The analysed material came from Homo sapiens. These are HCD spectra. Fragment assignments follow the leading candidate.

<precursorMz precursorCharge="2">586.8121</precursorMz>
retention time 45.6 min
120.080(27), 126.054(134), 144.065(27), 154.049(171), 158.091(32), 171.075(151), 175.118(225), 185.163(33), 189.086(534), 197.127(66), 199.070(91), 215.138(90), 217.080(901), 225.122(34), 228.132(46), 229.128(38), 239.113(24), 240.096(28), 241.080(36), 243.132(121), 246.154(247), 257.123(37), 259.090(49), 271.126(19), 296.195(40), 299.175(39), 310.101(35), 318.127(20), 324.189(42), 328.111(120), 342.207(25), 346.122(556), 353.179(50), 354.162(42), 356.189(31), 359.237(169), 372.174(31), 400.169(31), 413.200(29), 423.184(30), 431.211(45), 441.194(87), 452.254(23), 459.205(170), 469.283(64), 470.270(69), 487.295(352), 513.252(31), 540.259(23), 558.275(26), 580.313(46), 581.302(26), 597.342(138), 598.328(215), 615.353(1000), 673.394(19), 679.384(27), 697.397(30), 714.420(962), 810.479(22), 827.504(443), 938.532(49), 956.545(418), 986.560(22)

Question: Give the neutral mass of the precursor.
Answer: 1171.610 Da, found by subtracting 1.00728 from the m/z and multiplying the difference by 2.

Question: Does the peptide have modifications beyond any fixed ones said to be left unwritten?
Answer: Nope.

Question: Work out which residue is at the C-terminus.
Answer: Arginine, written R.

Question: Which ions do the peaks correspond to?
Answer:
175.118: y_1 +R
246.154: y_2 +A
359.237: y_3 +L
487.295: y_4 +Q
615.353: y_5 +Q
714.420: y_6 +V
827.504: y_7 +L
956.545: y_8 +E
217.080: b_2 +SE
346.122: b_3 +E
459.205: b_4 +L
558.275: b_5 +V
158.091: y_1-NH3
229.128: y_2-NH3
469.283: y_4-H2O
470.270: y_4-NH3
598.328: y_5-NH3
697.397: y_6-NH3
810.479: y_7-NH3
938.532: y_8-H2O
199.070: b_2-H2O
328.111: b_3-H2O
441.194: b_4-H2O
540.259: b_5-H2O
189.086: a_2
318.127: a_3
431.211: a_4
215.138: internal EL-CO
225.122: internal EL-H2O
228.132: internal VQ
241.080: internal EE-H2O
243.132: internal EL
257.123: internal QQ
259.090: internal EE
354.162: internal EEL-H2O
356.189: internal VQQ
372.174: internal EEL

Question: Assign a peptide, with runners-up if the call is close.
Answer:
#1 SEELVQQLAR	99%

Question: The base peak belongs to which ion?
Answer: m/z 615.353 is identified as y_5, representing the last 5 residues (QQLAR), charge 1+.

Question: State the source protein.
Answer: Fasciculation and elongation protein zeta-1 (FEZ1, Q99689), residues 247 to 256.